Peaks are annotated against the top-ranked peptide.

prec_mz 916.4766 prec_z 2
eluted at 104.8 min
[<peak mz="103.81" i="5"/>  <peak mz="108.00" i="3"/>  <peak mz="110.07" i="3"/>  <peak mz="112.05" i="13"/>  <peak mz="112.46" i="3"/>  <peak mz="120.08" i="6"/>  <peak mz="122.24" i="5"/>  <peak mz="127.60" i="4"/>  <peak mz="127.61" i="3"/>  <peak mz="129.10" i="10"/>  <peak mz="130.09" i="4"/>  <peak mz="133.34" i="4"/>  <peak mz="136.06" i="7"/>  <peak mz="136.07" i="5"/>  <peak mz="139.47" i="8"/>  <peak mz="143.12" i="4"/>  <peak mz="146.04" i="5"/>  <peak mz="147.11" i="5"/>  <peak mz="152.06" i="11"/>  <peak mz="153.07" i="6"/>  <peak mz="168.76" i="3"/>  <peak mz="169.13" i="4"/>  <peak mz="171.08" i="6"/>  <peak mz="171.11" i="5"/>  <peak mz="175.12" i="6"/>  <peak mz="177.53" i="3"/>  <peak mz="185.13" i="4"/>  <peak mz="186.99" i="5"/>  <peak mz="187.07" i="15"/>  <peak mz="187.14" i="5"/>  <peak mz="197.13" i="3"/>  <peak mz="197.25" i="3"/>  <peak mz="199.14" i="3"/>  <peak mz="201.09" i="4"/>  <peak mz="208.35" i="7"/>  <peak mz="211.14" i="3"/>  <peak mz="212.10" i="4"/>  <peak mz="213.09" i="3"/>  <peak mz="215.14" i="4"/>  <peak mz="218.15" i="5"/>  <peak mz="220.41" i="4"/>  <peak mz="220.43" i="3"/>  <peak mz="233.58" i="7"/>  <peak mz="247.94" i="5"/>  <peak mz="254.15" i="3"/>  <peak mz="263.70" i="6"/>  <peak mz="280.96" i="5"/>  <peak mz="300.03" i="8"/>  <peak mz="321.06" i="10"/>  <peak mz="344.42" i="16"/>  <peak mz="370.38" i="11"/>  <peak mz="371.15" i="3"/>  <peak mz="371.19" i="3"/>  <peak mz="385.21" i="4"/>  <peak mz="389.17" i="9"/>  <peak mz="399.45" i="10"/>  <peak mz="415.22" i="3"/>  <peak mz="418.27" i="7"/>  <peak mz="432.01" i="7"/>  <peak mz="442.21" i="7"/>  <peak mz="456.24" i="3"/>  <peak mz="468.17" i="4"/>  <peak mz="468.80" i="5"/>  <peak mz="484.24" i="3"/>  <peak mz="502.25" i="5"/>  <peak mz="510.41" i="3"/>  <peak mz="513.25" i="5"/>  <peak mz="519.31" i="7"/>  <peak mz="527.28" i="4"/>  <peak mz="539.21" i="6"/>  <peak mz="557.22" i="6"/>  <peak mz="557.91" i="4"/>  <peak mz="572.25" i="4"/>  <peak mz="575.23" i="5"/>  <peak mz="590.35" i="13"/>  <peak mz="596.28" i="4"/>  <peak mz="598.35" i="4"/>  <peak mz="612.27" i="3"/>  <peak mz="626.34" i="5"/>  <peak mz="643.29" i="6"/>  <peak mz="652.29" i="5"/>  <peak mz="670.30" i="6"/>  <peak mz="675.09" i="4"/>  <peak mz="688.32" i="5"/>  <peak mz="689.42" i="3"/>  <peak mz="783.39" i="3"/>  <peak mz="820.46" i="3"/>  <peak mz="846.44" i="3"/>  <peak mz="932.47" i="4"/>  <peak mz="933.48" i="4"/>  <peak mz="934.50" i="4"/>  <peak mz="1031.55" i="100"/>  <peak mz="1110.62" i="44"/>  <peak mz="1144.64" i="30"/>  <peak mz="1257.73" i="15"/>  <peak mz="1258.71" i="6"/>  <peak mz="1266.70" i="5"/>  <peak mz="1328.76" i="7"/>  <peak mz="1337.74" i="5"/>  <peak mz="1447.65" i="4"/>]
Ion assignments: 147.11 [y1 +K]; 218.15 [y2 +A]; 418.27 [y4 +SL]; 519.31 [y5 +T]; 590.35 [y6 +A]; 689.42 [y7 +V]; 820.46 [y8 +M]; 934.50 [y9 +N]; 1031.55 [y10 +P]; 1144.64 [y11 +L]; 1257.73 [y12 +L]; 1328.76 [y13 +A]; 187.07 [b2 +GE]; 575.23 [b6]; 688.32 [b7 +L]; 129.10 [y1-H2O]; 130.09 [y1-NH3]; 557.22 [b6-H2O]; 670.30 [b7-H2O]; 783.39 [b8-H2O]; 389.17 [int(STEA)]; 415.22 [int(TEAL)]; 442.21 [int(PNMV)]; 513.25 [int(PNMVA)]
Call: GESTEALLPNMVATSLAK
ID confidence: very strong
Modifications: none
Elemental formula: C78H134N20O28S
Theoretical neutral mass: 1830.9397 Da
Precursor error: -0.6 ppm
Intensity explained: 40%
Bond coverage: 13 of 17
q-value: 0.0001
Protein: Glycine--tRNA ligase beta subunit (glyS, P67031)
Residues: 124-141
Order not fixed by the main ion series: G1-E2, S3-E5, S15-L16

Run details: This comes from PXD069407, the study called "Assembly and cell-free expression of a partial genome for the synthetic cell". Recorded for this sample: material: cell-free expression reaction (PURE system); time: 16 h at 37 °C; extract: tryptic digest. The digest was prepared with trypsin. The instrument used was Q Exactive.